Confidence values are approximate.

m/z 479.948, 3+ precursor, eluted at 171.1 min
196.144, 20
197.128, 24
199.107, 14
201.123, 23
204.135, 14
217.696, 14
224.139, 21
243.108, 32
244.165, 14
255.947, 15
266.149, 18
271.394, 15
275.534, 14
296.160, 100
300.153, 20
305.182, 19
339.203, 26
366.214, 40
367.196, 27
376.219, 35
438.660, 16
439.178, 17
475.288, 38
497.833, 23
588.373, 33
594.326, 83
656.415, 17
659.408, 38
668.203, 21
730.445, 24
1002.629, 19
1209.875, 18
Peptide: [-17.0265]-QIAALDIAALVAGTK (0.99)
Modifications: cyclisation to pyroglutamate on the N-terminus; Elemental formula: C65H112N16O20; Calculated mass: 1436.8239 Da; Share of listed intensity explained: 45%; Cleavages seen: 8 of 14; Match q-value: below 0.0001; Source protein: Probable chaperone protein ClpB 2 (clpB2, Q8KA87); Position in protein: 239-253
Labelled peaks: a_2 at 197.128 | b_3 at 296.160 | int ALD at 300.153 | y_3 at 305.182 | a_4 at 339.203 | b_4 at 367.196 | y_4 at 376.219 | y_5 at 475.288 | y_6 at 588.373 | y_7 at 659.408 | y_8 at 730.445

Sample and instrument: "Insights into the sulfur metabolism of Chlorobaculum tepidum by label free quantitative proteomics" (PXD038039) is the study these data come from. Source species: Chlorobaculum tepidum TLS. Sample details: material: whole cell lysate; time: 40 hours post incubation. Digest: trypsin. Frag. method: HCD.